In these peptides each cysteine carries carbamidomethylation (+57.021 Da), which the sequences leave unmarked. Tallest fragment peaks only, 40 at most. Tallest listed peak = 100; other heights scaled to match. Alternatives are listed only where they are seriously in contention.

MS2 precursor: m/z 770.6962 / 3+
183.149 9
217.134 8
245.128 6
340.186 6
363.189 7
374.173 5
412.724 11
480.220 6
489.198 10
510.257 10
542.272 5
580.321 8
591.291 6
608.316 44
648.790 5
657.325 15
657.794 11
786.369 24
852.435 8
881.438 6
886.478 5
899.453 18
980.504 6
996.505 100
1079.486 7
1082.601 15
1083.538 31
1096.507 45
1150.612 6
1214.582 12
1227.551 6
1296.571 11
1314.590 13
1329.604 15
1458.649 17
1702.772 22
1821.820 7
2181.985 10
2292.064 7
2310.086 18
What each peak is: 363.189 y3, 510.257 y4, 657.325 y5, 786.369 y6, 899.453 y7, 996.505 y8, 1083.538 y9, 542.272 y9²⁺, 1214.582 y10, 1329.604 y11, 1458.649 y12, 1702.772 y14, 2181.985 y18, 608.316 b5, 852.435 b7, 1096.507 b9, 1227.551 b10, 1314.590 b11, 657.794 b11²⁺, 881.438 y7-H2O, 1821.820 y15-H2O, 591.291 b5-NH3, 1079.486 b9-NH3, 1296.571 b11-H2O, 648.790 b11-H2O²⁺, 580.321 a5, 2310.086 p, 217.134 internal-PF-CO, 245.128 internal-PF, 340.186 internal-PLE, 374.173 internal-PFE, 480.220 internal-NDIH, 489.198 internal-PFED
Candidate peptides:
1. KNDIHPFEDMSPLEFFSEK	very high, 99%
Elemental formula: C105H152N24O33S | Monoisotopic mass: 2309.0674 Da | Error: -0.3 ppm | Species: Saccharomyces cerevisiae | Residues the ladder does not order: N2-H5, P6-F7, S17-K19

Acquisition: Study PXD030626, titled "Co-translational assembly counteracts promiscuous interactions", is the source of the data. Species sampled: Saccharomyces cerevisiae. Sample conditions: material: affinity pull-down eluate. Proteins were proteolysed with trypsin. Instrument of acquisition: Orbitrap Fusion Lumos. Processing: isotope clusters collapsed and converted to charge 1; other peaks left as measured.